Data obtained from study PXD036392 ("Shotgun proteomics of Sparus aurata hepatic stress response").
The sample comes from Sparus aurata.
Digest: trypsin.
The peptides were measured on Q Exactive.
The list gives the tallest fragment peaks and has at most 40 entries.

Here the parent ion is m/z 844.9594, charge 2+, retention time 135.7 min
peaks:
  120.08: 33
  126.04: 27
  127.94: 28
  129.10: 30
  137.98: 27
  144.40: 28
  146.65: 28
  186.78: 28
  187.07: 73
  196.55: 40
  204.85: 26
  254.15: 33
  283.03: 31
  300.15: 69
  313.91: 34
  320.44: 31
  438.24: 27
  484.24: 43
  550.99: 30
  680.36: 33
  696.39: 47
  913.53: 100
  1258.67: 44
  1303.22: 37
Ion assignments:
m/z 913.53: y9
m/z 187.07: b2
m/z 300.15: b3
m/z 1258.67: y12-H2O
m/z 484.24: int. PGSEL
m/z 120.08: imm F
m/z 129.10: y1-H2O
Suggested sequence: EGIIDFTPGSELLVAK
Estimated probability: 0.60